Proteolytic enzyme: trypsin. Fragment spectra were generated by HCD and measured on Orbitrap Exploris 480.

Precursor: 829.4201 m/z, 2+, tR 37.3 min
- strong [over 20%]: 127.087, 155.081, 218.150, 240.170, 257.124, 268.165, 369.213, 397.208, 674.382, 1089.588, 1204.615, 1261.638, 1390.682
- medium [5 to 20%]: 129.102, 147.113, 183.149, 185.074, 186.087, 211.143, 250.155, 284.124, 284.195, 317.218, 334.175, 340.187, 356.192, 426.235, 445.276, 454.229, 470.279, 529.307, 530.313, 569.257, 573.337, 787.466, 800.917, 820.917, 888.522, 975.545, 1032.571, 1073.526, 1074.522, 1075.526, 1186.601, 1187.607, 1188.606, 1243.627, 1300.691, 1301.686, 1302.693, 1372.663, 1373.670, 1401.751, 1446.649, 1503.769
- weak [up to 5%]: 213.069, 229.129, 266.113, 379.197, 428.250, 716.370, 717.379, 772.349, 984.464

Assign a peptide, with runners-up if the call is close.
GPLEGN(+0.98)GGSTITQQVAK
Est. probability: 99%

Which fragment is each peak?
127.087 [a2], 129.102 [y1-H2O], 147.113 [y1], 155.081 [b2], 183.149 [internal PL-CO], 211.143 [internal PL], 218.150 [y2], 229.129 [internal QQ-CO], 240.170 [a3], 250.155 [b3-H2O], 257.124 [internal QQ], 268.165 [b3], 317.218 [y3], 340.187 [internal PLE], 356.192 [internal QQV], 369.213 [a4], 379.197 [b4-H2O], 397.208 [b4], 426.235 [a5], 428.250 [y4-NH3], 445.276 [y4], 454.229 [b5], 569.257 [b6], 573.337 [y5], 674.382 [y6], 787.466 [y7], 800.917 [y16^2], 820.917 [p-NH3^2], 888.522 [y8], 975.545 [y9], 984.464 [b11], 1032.571 [y10], 1089.588 [y11], 1186.601 [y12-H2O], 1187.607 [y12-H2O 13C], 1188.606 [y12-H2O 13C2], 1204.615 [y12], 1243.627 [y13-H2O], 1261.638 [y13], 1372.663 [y14-H2O], 1373.670 [y14-H2O 13C], 1390.682 [y14], 1503.769 [y15]

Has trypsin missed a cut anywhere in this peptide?
The peptide contains none.

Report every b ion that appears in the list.
b2, b3, b4, b5, b6 and b11.

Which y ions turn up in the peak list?
y1, y2, y3, y4, y5, y6, y7, y8, y9, y10, y11, y12, y13, y14, y15 and y16.